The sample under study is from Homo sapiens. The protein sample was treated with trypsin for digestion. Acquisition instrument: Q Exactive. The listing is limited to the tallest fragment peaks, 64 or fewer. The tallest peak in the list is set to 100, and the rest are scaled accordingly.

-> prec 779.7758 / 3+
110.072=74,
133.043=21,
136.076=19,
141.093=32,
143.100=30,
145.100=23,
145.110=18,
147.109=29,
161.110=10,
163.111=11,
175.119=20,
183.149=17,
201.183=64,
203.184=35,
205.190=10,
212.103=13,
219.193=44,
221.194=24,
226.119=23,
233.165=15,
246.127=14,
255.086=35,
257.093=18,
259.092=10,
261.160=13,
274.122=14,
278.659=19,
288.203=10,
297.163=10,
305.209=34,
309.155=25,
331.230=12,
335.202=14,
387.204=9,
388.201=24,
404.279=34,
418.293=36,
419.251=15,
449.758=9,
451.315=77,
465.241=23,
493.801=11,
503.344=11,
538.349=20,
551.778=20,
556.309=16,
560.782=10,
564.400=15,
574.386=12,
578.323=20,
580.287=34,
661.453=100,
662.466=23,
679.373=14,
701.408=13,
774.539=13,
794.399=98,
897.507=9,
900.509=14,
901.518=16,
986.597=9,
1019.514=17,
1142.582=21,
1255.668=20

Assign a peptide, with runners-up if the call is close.
#1 [iTRAQ8plex]-C[Carbamidomethyl]ITDPQTGLC[Carbamidomethyl]LLPLK[iTRAQ8plex] (confidence 0.99)

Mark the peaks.
133.043: imm. C(cam), 305.209: cleaved tag, 331.230: y3^2, 387.204: int. LC[Carbamidomethyl]L, 451.315: y1, 465.241: b1, 564.400: y2, 578.323: b2, 661.453: y3, 679.373: b3, 774.539: y4, 794.399: b4, 1019.514: b6